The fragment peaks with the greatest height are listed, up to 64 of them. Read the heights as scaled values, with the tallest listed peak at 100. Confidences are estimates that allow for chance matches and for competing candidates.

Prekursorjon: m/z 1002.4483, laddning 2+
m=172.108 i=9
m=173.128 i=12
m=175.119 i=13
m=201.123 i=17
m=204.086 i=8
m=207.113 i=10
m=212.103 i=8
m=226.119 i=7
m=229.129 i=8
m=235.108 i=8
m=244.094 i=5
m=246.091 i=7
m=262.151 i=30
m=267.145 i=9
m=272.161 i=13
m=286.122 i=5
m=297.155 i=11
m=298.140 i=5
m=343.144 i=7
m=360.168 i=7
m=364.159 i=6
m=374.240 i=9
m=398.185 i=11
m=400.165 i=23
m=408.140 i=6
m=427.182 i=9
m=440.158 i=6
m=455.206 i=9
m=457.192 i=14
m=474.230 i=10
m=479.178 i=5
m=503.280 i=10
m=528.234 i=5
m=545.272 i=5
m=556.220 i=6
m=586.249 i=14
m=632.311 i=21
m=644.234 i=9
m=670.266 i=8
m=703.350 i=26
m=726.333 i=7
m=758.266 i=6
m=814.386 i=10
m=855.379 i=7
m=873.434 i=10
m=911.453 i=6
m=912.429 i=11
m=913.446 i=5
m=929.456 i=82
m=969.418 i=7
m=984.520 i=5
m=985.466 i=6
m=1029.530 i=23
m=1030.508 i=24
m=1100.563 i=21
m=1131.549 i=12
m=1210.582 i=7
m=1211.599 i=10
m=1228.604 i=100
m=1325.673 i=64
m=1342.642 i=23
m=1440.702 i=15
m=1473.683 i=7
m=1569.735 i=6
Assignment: GMMGPGMNPTTPEAEENLK
Posterior probability: 0.99
Chemical formula: C82H134N22O30S3
Bonds covered: 10 of 18
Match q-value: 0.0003
Organism: Zalophus californianus
Ions assigned: y11 (1228.604); y8 (929.456); y6 (703.350); y9 (1030.508); internal-PGMN (400.165); y12 (1342.642); y10 (1131.549); y8-NH3 (912.429); y15(2+) (814.386); y4 (503.280); internal-PEAE (427.182); y3 (374.240); b7-H2O (644.234); internal-PEAEEN (670.266); internal-GPG (212.103); y11-H2O (1210.582); internal-MNP (343.144); y13 (1473.683); internal-PEAEE (556.220); b8-H2O (758.266); y8-H2O (911.453); internal-MGP (286.122); internal-PEA (298.140)

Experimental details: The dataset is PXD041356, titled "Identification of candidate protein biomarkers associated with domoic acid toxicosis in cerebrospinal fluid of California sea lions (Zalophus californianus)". The sample under study is from Zalophus californianus. Experimental condition: material: cerebrospinal fluid; setting: stranded animals in rehabilitation, collected post-mortem. Digestion was done with trypsin. MS/MS acquired on Orbitrap Fusion Lumos.